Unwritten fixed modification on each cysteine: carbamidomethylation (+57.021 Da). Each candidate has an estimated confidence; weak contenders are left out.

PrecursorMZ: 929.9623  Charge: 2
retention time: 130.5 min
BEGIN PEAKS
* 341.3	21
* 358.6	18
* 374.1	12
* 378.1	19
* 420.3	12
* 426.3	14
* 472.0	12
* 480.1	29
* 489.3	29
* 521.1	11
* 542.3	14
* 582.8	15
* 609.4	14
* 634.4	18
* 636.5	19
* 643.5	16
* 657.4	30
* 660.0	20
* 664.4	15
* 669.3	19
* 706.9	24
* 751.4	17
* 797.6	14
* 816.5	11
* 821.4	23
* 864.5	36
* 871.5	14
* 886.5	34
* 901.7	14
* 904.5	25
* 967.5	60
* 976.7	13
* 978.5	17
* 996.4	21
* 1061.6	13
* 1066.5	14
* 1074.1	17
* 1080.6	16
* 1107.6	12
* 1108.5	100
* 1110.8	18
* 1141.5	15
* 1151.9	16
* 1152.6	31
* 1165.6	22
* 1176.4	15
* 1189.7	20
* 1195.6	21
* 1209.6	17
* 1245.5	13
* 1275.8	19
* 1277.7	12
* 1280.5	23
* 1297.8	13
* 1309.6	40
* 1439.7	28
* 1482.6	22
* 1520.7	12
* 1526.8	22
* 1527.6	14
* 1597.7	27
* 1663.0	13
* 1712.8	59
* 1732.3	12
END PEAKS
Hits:
1. SNYDRPYVISIMSADK (0.99)
PTMs: none | Elemental formula: C81H127N21O27S | Calculated monoisotopic mass: 1857.8931 Da | Bonds covered: 9 of 15 | Observed mass: 1857.910 Da | Order not shown by the fragments: N2-D4, R5-V8, I11-M12
Peaks accounted for: y4 = 420.3, y6 = 664.4, y7 = 751.4, y8 = 864.5, y15++ = 886.5, b4 = 480.1, b9 = 1108.5, b10 = 1195.6, b12 = 1439.7, b13 = 1526.8, b14 = 1597.7, b15 = 1712.8, b8-NH3 = 978.5, a8 = 967.5, b13 M+1 = 1527.6

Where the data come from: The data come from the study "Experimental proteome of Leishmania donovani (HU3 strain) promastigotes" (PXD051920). Sampled organism(s): Leishmania donovani. Experimental condition: strain: HU3; material: promastigote cells; time: mid-logarithmic growth phase; medium: RPMI with 10% fetal bovine serum and hemin. Enzyme: trypsin. Acquired on LTQ Orbitrap Velos. Fragment m/z values are accurate only to about 0.5.